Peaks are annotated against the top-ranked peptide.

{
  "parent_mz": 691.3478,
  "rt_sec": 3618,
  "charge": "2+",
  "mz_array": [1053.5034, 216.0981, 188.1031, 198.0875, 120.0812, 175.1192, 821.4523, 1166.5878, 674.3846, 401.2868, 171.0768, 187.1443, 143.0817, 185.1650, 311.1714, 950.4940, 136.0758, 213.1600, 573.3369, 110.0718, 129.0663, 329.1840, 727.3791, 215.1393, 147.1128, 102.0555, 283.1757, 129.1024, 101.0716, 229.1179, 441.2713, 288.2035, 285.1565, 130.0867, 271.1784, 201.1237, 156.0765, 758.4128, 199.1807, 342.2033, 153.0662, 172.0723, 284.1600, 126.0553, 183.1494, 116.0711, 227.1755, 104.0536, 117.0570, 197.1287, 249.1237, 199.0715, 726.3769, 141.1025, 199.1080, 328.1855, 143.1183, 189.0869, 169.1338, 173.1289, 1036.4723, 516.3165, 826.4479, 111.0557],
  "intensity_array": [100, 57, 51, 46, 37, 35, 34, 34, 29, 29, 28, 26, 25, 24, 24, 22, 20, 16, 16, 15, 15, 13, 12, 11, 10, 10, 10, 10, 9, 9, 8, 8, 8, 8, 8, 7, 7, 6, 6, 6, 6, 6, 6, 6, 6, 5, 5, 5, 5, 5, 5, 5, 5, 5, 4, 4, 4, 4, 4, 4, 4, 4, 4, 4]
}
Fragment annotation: 175.12 (y1 +R) | 288.20 (y2 +L) | 401.29 (y3 +I) | 516.32 (y4 +D) | 573.34 (y5 +G) | 674.38 (y6 +T) | 821.45 (y7 +F) | 950.49 (y8 +E) | 1053.50 (y9 +C) | 1166.59 (y10 +I) | 216.10 (b2 +NT) | 329.18 (b3 +I) | 271.18 (y2-NH3) | 1036.47 (y9-NH3) | 198.09 (b2-H2O) | 199.07 (b2-NH3) | 311.17 (b3-H2O) | 188.10 (a2) | 187.14 (int TI-CO) | 197.13 (int TI-H2O) | 199.18 (int IL-CO) | 201.12 (int DI-CO) | 215.14 (int TI) | 227.18 (int IL) | 229.12 (int DI) | 249.12 (int FT) | 342.20 (int DIL) | 102.06 (E immonium) | 120.08 (F immonium)
Possible sequences:
1. NTICEFTGDILR, probability 99%
Modifications: none
Monoisotopic mass: 1380.6708 Da
Backbone bonds with an ion: 10 of 11
Observed mass: 1380.681 Da

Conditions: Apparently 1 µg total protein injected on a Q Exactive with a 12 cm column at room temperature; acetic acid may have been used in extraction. Enzyme: trypsin. Fragmented by HCD.